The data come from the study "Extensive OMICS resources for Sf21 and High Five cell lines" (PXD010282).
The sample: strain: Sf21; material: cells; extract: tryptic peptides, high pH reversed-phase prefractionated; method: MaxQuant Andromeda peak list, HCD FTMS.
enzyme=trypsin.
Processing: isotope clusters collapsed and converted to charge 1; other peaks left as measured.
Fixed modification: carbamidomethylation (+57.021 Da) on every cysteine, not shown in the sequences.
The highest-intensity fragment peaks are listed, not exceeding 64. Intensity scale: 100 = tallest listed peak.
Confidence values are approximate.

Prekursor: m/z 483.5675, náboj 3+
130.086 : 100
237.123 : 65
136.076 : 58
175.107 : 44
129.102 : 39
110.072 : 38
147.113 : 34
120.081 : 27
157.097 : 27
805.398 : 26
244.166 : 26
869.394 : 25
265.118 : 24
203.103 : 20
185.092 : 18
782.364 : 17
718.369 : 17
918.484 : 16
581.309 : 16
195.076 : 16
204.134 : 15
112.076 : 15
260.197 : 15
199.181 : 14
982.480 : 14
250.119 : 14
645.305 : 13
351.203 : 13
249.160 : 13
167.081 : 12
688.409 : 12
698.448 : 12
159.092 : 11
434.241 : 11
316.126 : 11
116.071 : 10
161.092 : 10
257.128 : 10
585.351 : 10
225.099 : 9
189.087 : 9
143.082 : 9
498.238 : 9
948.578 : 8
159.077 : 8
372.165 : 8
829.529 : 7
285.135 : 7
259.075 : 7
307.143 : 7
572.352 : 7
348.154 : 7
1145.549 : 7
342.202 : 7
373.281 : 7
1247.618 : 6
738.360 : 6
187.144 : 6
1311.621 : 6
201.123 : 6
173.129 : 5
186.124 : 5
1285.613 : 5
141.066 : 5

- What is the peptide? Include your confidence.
  TTTYLSHFM[Oxidation]FGK
Probability correct: 99%
Not ruled out: -

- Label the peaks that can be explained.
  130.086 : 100 y1-NH3
237.123 : 65 TY-CO internal
136.076 : 58 immonium Y
175.107 : 44 a2
129.102 : 39 y1-H2O
110.072 : 38 immonium H
147.113 : 34 y1
120.081 : 27 immonium F
157.097 : 27 unknown
805.398 : 26 y7-CH4SO
244.166 : 26 unknown
869.394 : 25 y7
265.118 : 24 TY internal
203.103 : 20 b2
185.092 : 18 b2-H2O
782.364 : 17 y6
718.369 : 17 y6-CH4SO
918.484 : 16 y8-CH4SO
581.309 : 16 y5-CH4SO
195.076 : 16 unknown
204.134 : 15 y2
112.076 : 15 unknown
260.197 : 15 unknown
199.181 : 14 unknown
982.480 : 14 y8
250.119 : 14 unknown
645.305 : 13 y5
351.203 : 13 y3
249.160 : 13 unknown
167.081 : 12 unknown
688.409 : 12 unknown
698.448 : 12 unknown
159.092 : 11 unknown
434.241 : 11 y4-CH4SO
316.126 : 11 unknown
116.071 : 10 unknown
161.092 : 10 unknown
257.128 : 10 unknown
585.351 : 10 unknown
225.099 : 9 SH internal
189.087 : 9 unknown
143.082 : 9 unknown
498.238 : 9 y4
948.578 : 8 unknown
159.077 : 8 unknown
372.165 : 8 SHF internal
829.529 : 7 unknown
285.135 : 7 HF internal
259.075 : 7 unknown
307.143 : 7 unknown
572.352 : 7 unknown
348.154 : 7 unknown
1145.549 : 7 y9
342.202 : 7 unknown
373.281 : 7 unknown
1247.618 : 6 unknown
738.360 : 6 unknown
187.144 : 6 unknown
1311.621 : 6 unknown
201.123 : 6 LS internal
173.129 : 5 LS-CO internal
186.124 : 5 y2-H2O
1285.613 : 5 unknown
141.066 : 5 unknown

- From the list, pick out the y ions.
  y1, y2, y3, y4, y5, y6, y7, y8 and y9.

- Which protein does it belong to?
  MICOS complex subunit MIC60 (LOC118270324, A0A9R0D698, Spodoptera frugiperda), residues 116 to 127.

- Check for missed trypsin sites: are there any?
  It has none.

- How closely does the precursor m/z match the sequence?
  theoretical_mz=483.5675; error=+0.1 ppm.